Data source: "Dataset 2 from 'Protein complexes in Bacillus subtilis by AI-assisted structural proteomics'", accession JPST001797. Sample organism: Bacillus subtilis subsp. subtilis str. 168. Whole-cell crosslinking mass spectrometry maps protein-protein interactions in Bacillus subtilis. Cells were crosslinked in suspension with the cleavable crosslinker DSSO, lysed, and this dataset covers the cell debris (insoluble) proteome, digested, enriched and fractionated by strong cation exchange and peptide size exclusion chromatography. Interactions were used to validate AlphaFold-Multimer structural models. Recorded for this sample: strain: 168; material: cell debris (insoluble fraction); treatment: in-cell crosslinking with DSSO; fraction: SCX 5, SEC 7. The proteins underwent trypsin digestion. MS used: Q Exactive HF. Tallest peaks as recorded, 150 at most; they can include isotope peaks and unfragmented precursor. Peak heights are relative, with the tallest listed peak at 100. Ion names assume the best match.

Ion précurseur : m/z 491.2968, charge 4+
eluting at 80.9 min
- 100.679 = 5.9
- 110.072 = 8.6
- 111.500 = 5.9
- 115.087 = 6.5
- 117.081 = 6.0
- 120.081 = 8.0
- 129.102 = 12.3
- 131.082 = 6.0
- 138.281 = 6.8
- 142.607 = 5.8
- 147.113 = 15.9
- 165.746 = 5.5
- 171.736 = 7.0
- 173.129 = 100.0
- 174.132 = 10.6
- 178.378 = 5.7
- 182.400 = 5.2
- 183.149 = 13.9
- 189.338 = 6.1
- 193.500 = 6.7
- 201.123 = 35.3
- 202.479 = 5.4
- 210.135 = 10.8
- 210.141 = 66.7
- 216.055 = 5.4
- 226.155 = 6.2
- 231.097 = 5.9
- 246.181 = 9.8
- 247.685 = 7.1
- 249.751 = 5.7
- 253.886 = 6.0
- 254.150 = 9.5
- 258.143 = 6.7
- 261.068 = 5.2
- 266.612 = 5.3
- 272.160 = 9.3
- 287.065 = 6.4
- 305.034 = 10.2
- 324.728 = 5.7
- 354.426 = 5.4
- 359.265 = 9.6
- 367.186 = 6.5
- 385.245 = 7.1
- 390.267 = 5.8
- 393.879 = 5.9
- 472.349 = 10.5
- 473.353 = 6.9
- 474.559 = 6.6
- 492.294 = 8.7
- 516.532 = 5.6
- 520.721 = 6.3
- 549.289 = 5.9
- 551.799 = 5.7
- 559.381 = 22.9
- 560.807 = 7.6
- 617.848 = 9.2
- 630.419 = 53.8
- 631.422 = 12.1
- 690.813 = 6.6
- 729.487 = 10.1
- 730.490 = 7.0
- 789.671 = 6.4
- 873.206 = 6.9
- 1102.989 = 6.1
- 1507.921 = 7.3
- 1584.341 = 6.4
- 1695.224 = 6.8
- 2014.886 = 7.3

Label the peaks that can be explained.
a2 173.129; y6 630.419; b2 201.123; y5 559.381; y1 147.113; y1-18 129.102; y6 M+1 631.422; a2 M+1 174.132; y4 472.349; y7 729.487; y2 246.181; y3 359.265; int ASL-18 254.150; int ASL 272.160; int QLHI 492.294; immonium H 110.072; b10(2+) 560.807; int ASLL 385.245; y7 M+1 730.490; y4 M+1 473.353; int VAS 258.143; int TE 231.097; b10-18(2+) 551.799

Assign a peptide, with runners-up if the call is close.
SLTEQLHITPLVASLLVK
Probability: 0.99

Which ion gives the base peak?
m/z 173.129 is due to a2, that is, the first 2 residues (SL), charge 1+, minus CO.

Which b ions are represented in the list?
b2 and b10.

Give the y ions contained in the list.
y1, y2, y3, y4, y5, y6 and y7.

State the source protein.
Single-stranded-DNA-specific exonuclease RecJ (recJ, O32044), residues 20 to 37.